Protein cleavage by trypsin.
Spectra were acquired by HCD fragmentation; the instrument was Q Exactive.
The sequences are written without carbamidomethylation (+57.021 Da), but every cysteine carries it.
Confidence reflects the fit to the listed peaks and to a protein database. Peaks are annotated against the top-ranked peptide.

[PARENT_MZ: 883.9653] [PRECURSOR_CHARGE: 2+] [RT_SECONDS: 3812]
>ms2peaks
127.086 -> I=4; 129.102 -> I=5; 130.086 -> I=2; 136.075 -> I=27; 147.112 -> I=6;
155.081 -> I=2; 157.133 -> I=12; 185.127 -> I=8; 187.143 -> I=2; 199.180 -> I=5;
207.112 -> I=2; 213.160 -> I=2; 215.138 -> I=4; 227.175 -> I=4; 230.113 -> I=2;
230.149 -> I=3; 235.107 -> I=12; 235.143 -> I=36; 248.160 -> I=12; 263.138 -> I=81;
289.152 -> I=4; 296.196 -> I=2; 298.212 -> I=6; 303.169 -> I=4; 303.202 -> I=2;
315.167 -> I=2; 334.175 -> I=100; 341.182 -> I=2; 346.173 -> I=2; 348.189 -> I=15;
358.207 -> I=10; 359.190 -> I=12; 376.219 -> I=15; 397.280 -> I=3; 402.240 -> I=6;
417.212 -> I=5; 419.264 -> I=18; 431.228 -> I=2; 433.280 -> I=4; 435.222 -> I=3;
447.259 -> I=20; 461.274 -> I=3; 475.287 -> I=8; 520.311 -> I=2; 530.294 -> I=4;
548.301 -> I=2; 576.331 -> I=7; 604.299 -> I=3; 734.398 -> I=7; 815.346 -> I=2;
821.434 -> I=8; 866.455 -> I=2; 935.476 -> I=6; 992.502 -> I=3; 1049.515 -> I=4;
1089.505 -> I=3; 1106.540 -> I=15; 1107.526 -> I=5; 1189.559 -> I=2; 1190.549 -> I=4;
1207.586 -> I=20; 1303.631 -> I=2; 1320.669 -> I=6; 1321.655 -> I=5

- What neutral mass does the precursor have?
  It is 1765.916 Da, since (m/z − 1.00728) × 2 gives that value.

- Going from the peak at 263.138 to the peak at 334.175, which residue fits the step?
  A residue mass of 71.037, that of alanine (A), matches the observed gap of 71.037.

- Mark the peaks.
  {"147.112": "y1", "248.160": "y2", "376.219": "y3", "475.287": "y4", "576.331": "y5", "734.398": "y7", "821.434": "y8", "935.476": "y9", "1049.515": "y10", "1106.540": "y11", "1207.586": "y12", "604.299": "y12^2", "1320.669": "y13", "263.138": "b2", "334.175": "b3", "447.259": "b4", "129.102": "y1-H2O", "130.086": "y1-NH3", "230.149": "y2-H2O", "358.207": "y3-H2O", "359.190": "y3-NH3", "1089.505": "y11-NH3", "1190.549": "y12-NH3", "1303.631": "y13-NH3", "235.143": "a2", "419.264": "a4", "157.133": "internal AI-CO", "185.127": "internal AI", "187.143": "internal IT-CO", "199.180": "internal II-CO", "207.112": "internal YA-CO", "215.138": "internal IT", "227.175": "internal II", "230.113": "internal QT", "235.107": "internal YA", "298.212": "internal AII", "348.189": "internal YAI", "461.274": "internal YAII", "136.075": "imm Y"}

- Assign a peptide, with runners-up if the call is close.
  VYAIITGNNSGTTVQTK [99%]